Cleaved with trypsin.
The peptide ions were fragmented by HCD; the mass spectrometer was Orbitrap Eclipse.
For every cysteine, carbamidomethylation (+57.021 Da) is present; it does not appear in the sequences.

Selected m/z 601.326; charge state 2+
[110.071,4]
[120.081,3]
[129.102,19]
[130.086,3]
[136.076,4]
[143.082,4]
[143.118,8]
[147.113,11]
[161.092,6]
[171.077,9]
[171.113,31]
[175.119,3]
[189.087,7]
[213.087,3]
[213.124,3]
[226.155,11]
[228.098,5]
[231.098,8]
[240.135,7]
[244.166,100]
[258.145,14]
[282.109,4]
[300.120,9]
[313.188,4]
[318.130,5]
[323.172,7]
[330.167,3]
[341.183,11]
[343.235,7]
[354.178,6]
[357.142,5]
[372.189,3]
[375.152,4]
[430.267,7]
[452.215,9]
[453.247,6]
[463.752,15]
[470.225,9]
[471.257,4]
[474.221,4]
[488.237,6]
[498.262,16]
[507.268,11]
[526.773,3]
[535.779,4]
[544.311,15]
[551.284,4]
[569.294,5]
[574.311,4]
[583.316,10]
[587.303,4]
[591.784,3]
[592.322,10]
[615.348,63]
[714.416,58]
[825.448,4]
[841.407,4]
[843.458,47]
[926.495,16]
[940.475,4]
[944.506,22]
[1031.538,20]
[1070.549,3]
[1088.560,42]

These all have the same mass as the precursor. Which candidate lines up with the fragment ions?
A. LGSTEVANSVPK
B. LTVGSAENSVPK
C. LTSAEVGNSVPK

A
Matches (b and y ions) = 15 for A, 6 for B and 6 for C.

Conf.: 99%
Peak annotations: y1 147.11; y2 244.17; y3 343.24; y4 430.27; y5 544.31; y6 615.35; y7 714.42; y8 843.46; y9 944.51; y10 1031.54; y11 1088.56; b2 171.11; b3 258.15; b5 488.24; b6 587.30; y1-H2O 129.10; y1-NH3 130.09; y2-H2O 226.16; y8-H2O 825.45; y9-H2O 926.50; y9-H2O++ 463.75; y10-H2O++ 507.27; y11-H2O 1070.55; y11-H2O++ 535.78; b3-H2O 240.14; b4-H2O 341.18; b5-H2O 470.23; b6-H2O 569.29; b9-H2O 841.41; b10-H2O 940.48; a2 143.12; p-H2O++ 592.32; int. ST-CO 161.09; int. ST-H2O 171.08; int. ST 189.09; int. TE-H2O 213.09; int. TE 231.10; int. STE-H2O 300.12; int. STE 318.13; int. TEV 330.17; int. VANS 372.19; int. GSTE 375.15